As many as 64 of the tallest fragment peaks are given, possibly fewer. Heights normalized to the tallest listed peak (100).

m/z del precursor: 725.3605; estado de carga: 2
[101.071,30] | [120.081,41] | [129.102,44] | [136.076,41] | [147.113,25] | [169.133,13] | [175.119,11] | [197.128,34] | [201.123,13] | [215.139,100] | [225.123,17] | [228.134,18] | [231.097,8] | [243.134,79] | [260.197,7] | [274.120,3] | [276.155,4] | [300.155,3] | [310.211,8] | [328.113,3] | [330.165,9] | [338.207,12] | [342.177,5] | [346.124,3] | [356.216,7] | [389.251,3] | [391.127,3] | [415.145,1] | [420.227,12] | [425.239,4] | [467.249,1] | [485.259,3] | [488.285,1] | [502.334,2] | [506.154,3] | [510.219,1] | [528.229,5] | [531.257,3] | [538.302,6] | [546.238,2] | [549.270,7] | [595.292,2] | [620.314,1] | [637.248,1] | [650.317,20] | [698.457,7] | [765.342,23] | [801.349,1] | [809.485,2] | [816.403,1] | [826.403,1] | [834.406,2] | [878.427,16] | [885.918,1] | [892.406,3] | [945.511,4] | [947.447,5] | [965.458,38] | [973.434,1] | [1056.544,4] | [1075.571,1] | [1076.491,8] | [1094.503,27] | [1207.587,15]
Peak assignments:
ion	m/z
y1-H2O	129.102
y1	147.113
internal SL	201.123
a2	215.139
b2-H2O	225.123
internal TE	231.097
b2	243.134
y2	260.197
internal C[Carbamidomethyl]I	274.120
internal DTE-H2O	328.113
internal LES	330.165
b3-H2O	338.207
internal DTE	346.124
b3	356.216
internal TEC[Carbamidomethyl]	391.127
y3	420.227
b4-H2O	467.249
b4	485.259
internal DTEC[Carbamidomethyl]	506.154
y4-H2O	531.257
y4	549.270
y10-H2O++	595.292
y5	650.317
y6	765.342
y7	878.427
y8-H2O	947.447
y8	965.458
y9-H2O	1076.491
y9	1094.503
y10	1207.587
Call: ELLESLDTEC[Carbamidomethyl]IK [confident, 99%]
Mods: carbamidomethylation on C10; Elemental formula: C61H104N14O24S; Monoisotopic mass: 1448.7069 Da; Precursor error: -0.3 ppm; Share of listed intensity explained: 66%

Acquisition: The protease used was trypsin. Measured on Q Exactive HF.